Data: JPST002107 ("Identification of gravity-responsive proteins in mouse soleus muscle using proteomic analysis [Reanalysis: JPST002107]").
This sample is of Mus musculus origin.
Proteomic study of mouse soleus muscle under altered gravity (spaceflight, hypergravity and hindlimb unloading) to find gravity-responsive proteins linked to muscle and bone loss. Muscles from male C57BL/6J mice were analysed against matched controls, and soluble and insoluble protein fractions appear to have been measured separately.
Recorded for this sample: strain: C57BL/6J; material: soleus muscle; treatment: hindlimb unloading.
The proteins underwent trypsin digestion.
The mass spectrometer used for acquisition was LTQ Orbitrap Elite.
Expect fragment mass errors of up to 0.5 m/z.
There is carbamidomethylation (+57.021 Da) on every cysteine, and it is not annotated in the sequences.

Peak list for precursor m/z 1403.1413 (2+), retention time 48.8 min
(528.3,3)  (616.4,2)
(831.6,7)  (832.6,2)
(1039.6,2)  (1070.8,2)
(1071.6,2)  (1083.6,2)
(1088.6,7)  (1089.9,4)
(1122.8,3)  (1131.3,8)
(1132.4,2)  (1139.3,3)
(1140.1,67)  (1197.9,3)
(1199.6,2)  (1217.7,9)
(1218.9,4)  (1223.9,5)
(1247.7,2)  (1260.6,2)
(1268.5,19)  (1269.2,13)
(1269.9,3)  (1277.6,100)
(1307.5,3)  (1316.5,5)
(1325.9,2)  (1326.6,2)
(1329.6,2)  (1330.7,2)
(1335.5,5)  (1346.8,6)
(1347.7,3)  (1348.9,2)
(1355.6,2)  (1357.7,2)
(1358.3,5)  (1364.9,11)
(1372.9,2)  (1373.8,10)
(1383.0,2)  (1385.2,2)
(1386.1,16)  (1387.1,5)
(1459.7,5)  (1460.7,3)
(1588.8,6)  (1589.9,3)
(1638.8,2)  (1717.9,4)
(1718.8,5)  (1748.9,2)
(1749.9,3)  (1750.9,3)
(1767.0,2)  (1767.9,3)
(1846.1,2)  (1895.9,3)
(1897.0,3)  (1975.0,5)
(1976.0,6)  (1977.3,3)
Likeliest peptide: HDCDLLREQYEEEQESKAELQR (confidence 99%)
PTMs: only the fixed ones
Elemental formula: C115H181N35O45S
Precursor mass error: +0.3 ppm
Bond coverage: 9 of 21
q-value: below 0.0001
Source protein: Myosin-2 (Myh2, G3UW82)
Location: 1345-1366
Protein's organism: Mus musculus
Order not fixed by the main ion series: H1-D4, L5-R7, Y10-E11, Q14-E15, S16-K17, A18-R22
Labelled peaks: 528.3 is b4 | 616.4 is y5 | 831.6 is y7 | 832.6 is y7 isotope | 1039.6 is b8 | 1071.6 is y9-NH3 | 1088.6 is y9 | 1140.1 is y18++ | 1217.7 is y10 | 1218.9 is y10 isotope | 1268.5 is y20-H2O++ | 1329.6 is y11-NH3 | 1346.8 is y11 | 1347.7 is y11 isotope | 1459.7 is b11 | 1460.7 is b11 isotope | 1588.8 is b12 | 1589.9 is b12 isotope | 1638.8 is y13 | 1717.9 is b13 | 1718.8 is b13 isotope | 1748.9 is y14-H2O | 1749.9 is y14-NH3 | 1750.9 is y14-NH3 isotope | 1895.9 is y15 | 1897.0 is y15 isotope | 1975.0 is b15 | 1976.0 is b15 isotope